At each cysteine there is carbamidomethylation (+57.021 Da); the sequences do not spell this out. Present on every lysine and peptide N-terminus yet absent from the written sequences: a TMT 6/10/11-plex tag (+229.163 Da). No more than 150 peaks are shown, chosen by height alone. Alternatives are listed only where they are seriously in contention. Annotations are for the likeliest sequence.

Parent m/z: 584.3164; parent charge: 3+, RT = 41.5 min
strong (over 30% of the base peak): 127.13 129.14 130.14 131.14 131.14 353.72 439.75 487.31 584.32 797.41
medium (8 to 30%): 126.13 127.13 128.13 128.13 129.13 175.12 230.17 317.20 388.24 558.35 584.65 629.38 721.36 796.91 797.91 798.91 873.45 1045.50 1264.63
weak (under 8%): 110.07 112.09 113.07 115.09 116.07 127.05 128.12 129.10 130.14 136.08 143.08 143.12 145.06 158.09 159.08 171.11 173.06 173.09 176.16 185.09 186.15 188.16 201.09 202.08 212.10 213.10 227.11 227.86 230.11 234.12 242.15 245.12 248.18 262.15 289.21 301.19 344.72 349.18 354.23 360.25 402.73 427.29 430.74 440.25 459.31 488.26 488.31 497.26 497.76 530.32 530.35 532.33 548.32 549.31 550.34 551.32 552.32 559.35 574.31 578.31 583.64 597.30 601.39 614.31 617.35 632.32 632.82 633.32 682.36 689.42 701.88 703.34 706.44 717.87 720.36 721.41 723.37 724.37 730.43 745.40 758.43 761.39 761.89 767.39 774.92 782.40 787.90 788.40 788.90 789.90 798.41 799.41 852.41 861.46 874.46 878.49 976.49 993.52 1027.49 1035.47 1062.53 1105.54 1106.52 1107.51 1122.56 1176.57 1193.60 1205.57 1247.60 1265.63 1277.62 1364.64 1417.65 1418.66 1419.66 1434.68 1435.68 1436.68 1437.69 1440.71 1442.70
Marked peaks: 175.12 = y(1)+ +R, 262.15 = y(2)+ +S, 349.18 = y(3)+ +S, 706.44 = y(4)+ +K, 353.72 = y(4)++, 878.49 = y(6)+ +GD, 439.75 = y(6)++, 993.52 = y(7)+ +D, 497.26 = y(7)++, 1122.56 = y(8)+ +E, 1193.60 = y(9)+ +A, 597.30 = y(9)++, 1264.63 = y(10)+ +A, 632.82 = y(10)++, 682.36 = y(11)++ +V, 717.87 = y(12)++ +A, 317.20 = b(1)+ +S, 388.24 = b(2)+ +A, 487.31 = b(3)+ +V, 558.35 = b(4)+ +A, 629.38 = b(5)+ +A, 758.43 = b(6)+ +E, 873.45 = b(7)+ +D, 1045.50 = b(9)+ +GD, 701.88 = b(10)++ +K, 745.40 = b(11)++ +S, 158.09 = y(1)-NH3+, 245.12 = y(2)-NH3+, 689.42 = y(4)-NH3+, 344.72 = y(4)-H2O++, 402.73 = y(5)-NH3++, 861.46 = y(6)-NH3+, 430.74 = y(6)-H2O++, 976.49 = y(7)-NH3+, 488.26 = y(7)-H2O++, 1105.54 = y(8)-NH3+, 1176.57 = y(9)-NH3+, 1247.60 = y(10)-NH3+, 1027.49 = b(9)-H2O+, 289.21 = a(1)+, 360.25 = a(2)+, 459.31 = a(3)+, 530.35 = a(4)+, 601.39 = a(5)+, 730.43 = a(6)+, 578.31 = parent-H2O+++, 584.32 = parent+++, 115.09 = int AA-CO, 143.08 = int AA, 143.12 = int AV-CO, 145.06 = int DG-CO, 171.11 = int AV, 173.06 = int DG, 173.09 = int AE-CO, 201.09 = int AE, 242.15 = int AVA, 530.32 = int GDK, 532.33 = int KSS, 617.35 = int GDKS, 112.09 = immonium R-NH3, 230.17 = whole tag, 126.13 = reporter ion, 127.13 = reporter ion, 127.13 = reporter ion, 128.12 = reporter ion, 128.13 = reporter ion, 128.13 = reporter ion, 129.13 = reporter ion, 129.14 = reporter ion, 130.14 = reporter ion, 130.14 = reporter ion, 131.14 = reporter ion, 131.14 = reporter ion, 354.23 = y(4)++ isotope, 440.25 = y(6)++ isotope, 488.31 = b(3)+ isotope, 497.76 = y(7)++ isotope, 559.35 = b(4)+ isotope, 584.65 = parent+++ isotope, 633.32 = y(10)++ isotope, 874.46 = b(7)+ isotope, 1265.63 = y(10)+ isotope
Rank 1: SAVAAEDGDKSSR
Match probability: 0.99
Modifications: only the fixed ones | Formula: C66[13C]8H125N19[15N]2O27 | Theoretical neutral mass: 1749.9263 Da | Share of listed intensity explained: 78% | Cleavages seen: 11 of 12 | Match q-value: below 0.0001 | Species: Drosophila melanogaster

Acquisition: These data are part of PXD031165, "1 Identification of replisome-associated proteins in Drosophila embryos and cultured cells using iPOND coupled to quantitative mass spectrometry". The sample originates from Drosophila melanogaster. Conditions of this sample: extract: iPOND streptavidin pull-down of EdU-labelled nascent chromatin; multiplexed conditions: EdU pulse and thymidine chase replicates. Proteolytic enzyme: trypsin. Peptide fragmentation: HCD.